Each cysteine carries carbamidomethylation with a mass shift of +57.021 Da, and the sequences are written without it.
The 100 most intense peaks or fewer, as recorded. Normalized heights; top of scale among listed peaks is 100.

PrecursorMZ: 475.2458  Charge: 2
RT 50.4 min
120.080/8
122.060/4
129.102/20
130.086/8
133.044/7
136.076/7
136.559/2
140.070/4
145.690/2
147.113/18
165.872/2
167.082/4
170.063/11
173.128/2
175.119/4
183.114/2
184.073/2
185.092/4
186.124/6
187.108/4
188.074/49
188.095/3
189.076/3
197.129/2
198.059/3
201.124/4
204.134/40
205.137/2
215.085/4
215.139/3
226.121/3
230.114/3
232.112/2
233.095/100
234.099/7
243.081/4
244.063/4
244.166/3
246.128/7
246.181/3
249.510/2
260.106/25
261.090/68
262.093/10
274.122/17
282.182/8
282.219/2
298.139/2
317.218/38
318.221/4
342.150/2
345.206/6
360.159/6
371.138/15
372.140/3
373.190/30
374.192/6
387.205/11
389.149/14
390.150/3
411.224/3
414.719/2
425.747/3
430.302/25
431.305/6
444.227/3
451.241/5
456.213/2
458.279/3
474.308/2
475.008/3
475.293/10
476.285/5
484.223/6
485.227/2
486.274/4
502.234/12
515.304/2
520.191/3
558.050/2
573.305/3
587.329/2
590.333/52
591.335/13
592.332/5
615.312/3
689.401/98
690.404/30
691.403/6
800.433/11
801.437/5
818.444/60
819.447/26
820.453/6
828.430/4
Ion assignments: 147.113 = y1 +K; 204.134 = y2 +G; 317.218 = y3 +L; 430.302 = y4 +L; 590.333 = y5 +C; 689.401 = y6 +V; 345.206 = y6(2+); 818.444 = y7 +E; 261.090 = b2 +ME; 360.159 = b3 +V; 520.191 = b4 +C; 129.102 = y1-18; 130.086 = y1-17; 186.124 = y2-18; 187.108 = y2-17; 573.305 = y5-17; 800.433 = y7-18; 243.081 = b2-18; 342.150 = b3-18; 233.095 = a2; 232.112 = int. VC-28; 246.128 = int. CL-28; 260.106 = int. VC; 274.122 = int. CL; 371.138 = int. EVC-18; 373.190 = int. VCL; 387.205 = int. CLL; 389.149 = int. EVC; 444.227 = int. CLLG; 486.274 = int. VCLL; 502.234 = int. EVCL; 133.044 = imm. C(cam); 205.137 = y2 isotope; 234.099 = a2 isotope; 262.093 = b2 isotope; 318.221 = y3 isotope; 372.140 = int. EVC-18 isotope; 374.192 = int. VCL isotope; 390.150 = int. EVC isotope; 431.305 = y4 isotope; 591.335 = y5 isotope; 690.404 = y6 isotope; 691.403 = y6 2nd isotope; 801.437 = y7-18 isotope; 819.447 = y7 isotope; 820.453 = y7 2nd isotope
First choice: MEVCLLGK
Certainty: high
Also possible: none close
Formula: C40H72N10O12S2
Mass error: -0.2 ppm
Bond coverage: 7 of 7
Protein: Plasma retinol-binding protein II (RETB1, E6ZHA0)
Location: 172-179
Measured neutral mass: 948.477 Da
Order taken from the database: none

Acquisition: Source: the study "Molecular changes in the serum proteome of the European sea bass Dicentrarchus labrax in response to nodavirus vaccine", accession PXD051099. In terms of species, the sample is from Dicentrarchus labrax. Peptides were produced with trypsin as the protease. The mass spectrometer used for acquisition was Orbitrap Exploris 480.